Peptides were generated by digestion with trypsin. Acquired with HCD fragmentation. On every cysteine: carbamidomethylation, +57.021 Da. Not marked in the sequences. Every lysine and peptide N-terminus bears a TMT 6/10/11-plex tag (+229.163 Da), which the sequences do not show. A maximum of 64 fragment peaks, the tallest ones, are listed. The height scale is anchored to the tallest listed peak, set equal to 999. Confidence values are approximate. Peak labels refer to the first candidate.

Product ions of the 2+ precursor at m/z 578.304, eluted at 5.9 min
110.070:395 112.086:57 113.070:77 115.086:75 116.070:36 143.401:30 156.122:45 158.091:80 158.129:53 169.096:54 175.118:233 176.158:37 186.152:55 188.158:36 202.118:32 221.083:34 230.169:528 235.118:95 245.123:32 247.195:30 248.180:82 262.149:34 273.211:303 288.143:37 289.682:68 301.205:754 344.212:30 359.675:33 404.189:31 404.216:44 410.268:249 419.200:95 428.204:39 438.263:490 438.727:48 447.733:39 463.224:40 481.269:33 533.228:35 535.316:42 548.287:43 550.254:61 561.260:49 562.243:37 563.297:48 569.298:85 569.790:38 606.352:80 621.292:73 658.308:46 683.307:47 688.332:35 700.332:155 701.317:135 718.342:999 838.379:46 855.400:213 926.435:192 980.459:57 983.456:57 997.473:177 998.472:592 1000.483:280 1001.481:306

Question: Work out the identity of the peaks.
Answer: {"y(8)+": 718.34, "b(1)+": 301.21, "tag ion": 230.17, "b(2)+": 438.26, "immonium H": 110.07, "a(1)+": 273.21, "a(2)+": 410.27, "y(1)+": 175.12, "y(9)+": 855.40, "y(8)-H2O+": 700.33, "y(8)-NH3+": 701.32, "y(9)-H2O++": 419.20, "int(HP)": 235.12, "precursor-H2O++": 569.30, "b(4)+": 606.35, "y(1)-NH3+": 158.09, "y(7)+": 621.29, "y(6)+": 550.25, "immonium R-NH3": 112.09, "int(PA)": 169.10, "b(8)-H2O++": 438.73, "y(9)-NH3+": 838.38, "b(7)++": 404.22, "b(3)+": 535.32, "y(5)+": 463.22, "y(9)++": 428.20, "b(8)++": 447.73, "precursor-NH3++": 569.79, "y(6)-NH3+": 533.23, "y(2)+": 262.15, "y(8)++": 359.68, "y(2)-NH3+": 245.12}

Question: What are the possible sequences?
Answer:
1) AHPASGGSSR (confident, 99%)

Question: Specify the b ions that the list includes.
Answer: b1, b2, b3, b4, b7 and b8.

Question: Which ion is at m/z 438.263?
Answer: The ion observed at m/z 438.263 is b(2)+. It represents the first 2 residues (AH), charge 1+.

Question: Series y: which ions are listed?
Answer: y1, y2, y5, y6, y7, y8 and y9.

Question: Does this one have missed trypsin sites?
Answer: No site was missed.